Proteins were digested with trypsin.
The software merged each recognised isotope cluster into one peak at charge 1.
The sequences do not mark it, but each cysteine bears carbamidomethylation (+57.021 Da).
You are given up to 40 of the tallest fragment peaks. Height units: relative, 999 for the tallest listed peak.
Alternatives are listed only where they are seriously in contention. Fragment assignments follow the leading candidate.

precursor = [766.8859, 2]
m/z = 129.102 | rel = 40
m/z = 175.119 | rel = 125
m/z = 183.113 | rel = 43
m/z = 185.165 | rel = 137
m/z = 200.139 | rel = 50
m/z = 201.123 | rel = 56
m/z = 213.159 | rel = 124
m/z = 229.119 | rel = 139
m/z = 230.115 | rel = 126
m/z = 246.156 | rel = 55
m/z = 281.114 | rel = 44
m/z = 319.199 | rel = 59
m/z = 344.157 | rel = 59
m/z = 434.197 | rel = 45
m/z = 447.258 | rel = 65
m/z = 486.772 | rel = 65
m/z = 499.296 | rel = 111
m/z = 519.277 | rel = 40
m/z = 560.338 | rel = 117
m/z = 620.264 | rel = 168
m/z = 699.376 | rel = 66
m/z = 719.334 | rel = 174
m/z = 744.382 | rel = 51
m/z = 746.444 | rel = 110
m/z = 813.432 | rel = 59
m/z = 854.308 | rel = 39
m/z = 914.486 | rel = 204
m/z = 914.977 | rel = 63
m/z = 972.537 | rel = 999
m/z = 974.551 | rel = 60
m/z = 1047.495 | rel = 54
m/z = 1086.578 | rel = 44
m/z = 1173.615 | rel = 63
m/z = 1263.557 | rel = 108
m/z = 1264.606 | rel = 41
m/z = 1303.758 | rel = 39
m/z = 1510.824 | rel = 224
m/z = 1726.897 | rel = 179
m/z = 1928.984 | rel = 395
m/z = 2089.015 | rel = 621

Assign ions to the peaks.
319.20 -> y(3) +ATK | 447.26 -> y(4) +Q | 560.34 -> y(5) +L | 746.44 -> y(7) +SV | 972.54 -> y(9) +PE | 486.77 -> y(9)²⁺ | 1086.58 -> y(10) +N | 1173.62 -> y(11) +S | 229.12 -> b(2) +LD | 129.10 -> y(1)-H2O | 201.12 -> a(2)

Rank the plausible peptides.
LDMSNPESVLQATK
Match confidence: firm

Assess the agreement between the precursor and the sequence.
Calc. m/z 766.8849, error +1.3 ppm.

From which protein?
LDLR chaperone boca-like (LOC113498965, A0A7E5W366, Trichoplusia ni), residues 76 to 89.